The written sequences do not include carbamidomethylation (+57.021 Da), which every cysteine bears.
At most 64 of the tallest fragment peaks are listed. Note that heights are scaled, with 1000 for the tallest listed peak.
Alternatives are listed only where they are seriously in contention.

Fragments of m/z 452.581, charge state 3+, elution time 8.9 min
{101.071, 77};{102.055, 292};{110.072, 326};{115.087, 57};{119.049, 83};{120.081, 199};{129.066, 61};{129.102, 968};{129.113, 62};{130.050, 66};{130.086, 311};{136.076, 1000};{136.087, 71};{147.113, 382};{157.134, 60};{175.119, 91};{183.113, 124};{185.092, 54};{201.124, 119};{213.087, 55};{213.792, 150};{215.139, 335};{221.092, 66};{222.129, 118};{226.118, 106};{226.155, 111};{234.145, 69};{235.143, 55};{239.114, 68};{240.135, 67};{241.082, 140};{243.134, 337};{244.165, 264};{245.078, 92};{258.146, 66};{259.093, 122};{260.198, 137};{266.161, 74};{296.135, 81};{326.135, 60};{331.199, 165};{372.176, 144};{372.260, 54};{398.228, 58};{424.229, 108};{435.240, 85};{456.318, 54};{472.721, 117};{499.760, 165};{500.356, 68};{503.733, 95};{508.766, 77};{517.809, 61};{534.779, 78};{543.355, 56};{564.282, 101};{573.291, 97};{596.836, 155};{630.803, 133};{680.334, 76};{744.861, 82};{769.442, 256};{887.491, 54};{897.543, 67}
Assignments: 147.113 y1 +K, 260.198 y2 +L, 456.318 y4 +PV, 543.355 y5 +S, 769.442 y7 +PE, 897.543 y8 +K, 517.809 y9^2 +H, 596.836 y11^2 +GT, 398.228 y11^3, 221.092 b2 +YG, 129.102 y1-H2O, 130.086 y1-NH3, 296.135 internal GTH, 424.229 internal GTHK, 102.055 immonium E, 110.072 immonium H, 136.076 immonium Y
Peptide candidates:
- YGTHKPESPVLK | 99%
PTMs: none
Calculated mass: 1354.7245 Da
Intensity explained: 47%
Backbone bonds with an ion: 9 of 11
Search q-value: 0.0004
Protein: Chitin biosynthesis protein CHS5 (CHS5, Q12114)
Protein's organism: Saccharomyces cerevisiae
Precursor neutral mass: 1354.721 Da

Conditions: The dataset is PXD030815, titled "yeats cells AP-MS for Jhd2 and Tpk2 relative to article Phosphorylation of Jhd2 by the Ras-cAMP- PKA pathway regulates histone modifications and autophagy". Sample species: Saccharomyces cerevisiae. Conditions of this sample: material: affinity-purified protein complexes from cell lysate; medium: YPD rich medium; time: grown to OD600 1.0; extract: anti-FLAG or IgG bead affinity purification, on-bead trypsin digest. Protease: trypsin. MS/MS on Q Exactive HF, fragmentation by HCD.